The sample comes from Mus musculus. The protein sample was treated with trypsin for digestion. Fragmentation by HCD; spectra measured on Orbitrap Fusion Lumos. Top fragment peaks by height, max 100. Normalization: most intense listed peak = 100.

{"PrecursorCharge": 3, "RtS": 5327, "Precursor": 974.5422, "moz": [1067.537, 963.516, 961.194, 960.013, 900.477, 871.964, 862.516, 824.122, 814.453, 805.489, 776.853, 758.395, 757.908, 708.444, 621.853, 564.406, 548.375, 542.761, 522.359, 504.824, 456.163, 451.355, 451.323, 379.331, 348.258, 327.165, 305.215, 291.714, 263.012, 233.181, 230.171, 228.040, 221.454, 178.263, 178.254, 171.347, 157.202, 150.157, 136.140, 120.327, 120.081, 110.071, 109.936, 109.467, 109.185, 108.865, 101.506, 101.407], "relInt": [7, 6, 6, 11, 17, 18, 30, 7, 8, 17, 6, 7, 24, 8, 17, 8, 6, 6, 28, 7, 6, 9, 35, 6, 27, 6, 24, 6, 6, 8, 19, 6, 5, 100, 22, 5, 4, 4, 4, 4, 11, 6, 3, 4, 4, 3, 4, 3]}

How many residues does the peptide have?
A total of 18 residues.

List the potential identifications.
(tmtpro)-FK(tmtpro)ENDASNIDGFLGPWAK(tmtpro), 99%

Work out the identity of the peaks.
451.323 y1
862.516 y5
522.359 y2
757.908 b8^2
305.215 cleaved tag
871.964 b10^2
900.477 b11^2
805.489 y4
621.853 b5^2
120.081 imm F
814.453 b9^2
708.444 y3

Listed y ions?
y1, y2, y3, y4 and y5.

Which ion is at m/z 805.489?
The peak at m/z 805.489 is y4: the last 4 residues (PWAK), charge 1+.

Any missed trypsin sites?
Uncut after K2; total 1.